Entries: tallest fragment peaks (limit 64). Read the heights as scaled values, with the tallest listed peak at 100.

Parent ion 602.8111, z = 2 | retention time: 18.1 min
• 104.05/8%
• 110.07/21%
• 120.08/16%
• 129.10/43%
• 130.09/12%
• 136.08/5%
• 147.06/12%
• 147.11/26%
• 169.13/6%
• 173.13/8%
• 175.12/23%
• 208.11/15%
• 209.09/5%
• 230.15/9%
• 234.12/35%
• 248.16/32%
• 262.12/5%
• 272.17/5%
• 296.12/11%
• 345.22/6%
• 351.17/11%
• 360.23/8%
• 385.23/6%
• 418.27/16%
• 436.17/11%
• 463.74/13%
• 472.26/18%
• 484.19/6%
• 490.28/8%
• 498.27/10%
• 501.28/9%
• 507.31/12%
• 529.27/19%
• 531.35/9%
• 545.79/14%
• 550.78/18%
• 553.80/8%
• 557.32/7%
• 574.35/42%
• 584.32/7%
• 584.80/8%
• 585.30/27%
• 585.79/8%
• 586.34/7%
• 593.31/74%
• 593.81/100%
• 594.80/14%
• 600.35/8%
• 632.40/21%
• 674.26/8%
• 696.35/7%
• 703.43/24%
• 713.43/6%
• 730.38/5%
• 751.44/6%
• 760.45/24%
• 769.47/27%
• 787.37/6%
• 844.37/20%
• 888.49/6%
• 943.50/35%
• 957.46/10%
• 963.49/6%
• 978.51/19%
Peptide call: NFC(pam)HTIGITK
Confidence in the match: fairly confident
Calculated mass: 1203.6070 Da | Error: +0.5 ppm | Matched intensity: 46% | Source protein: Glutamine--tRNA ligase (glnS, B2UNE7) | Neutral mass: 1203.608 Da
Assigned peaks: Imm-H (110.07), Imm-F (120.08), y1-H2O (129.10), y1-NH3 (130.09), y1 (147.11), y2-H2O (230.15), a2 (234.12), y2 (248.16), b2 (262.12), y7^2+ (385.23), y4 (418.27), b3 (436.17), y8-NH3^2+ (463.74), y8^2+ (472.26), y5 (531.35), y9^2+ (545.79), p-H2O^2+ (593.81), y6 (632.40), y7-H2O (751.44), b7 (844.37), y8 (943.50), b8 (957.46)

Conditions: The sample was prepared from Akkermansia muciniphila ATCC BAA-835. Conditions of this sample: strain: MucT (ATCC BAA-835); material: cells; medium: basal medium; treatment: vehicle control; time: 12 h. Cleavage enzyme: trypsin. Acquisition: HCD on Orbitrap Exploris 480.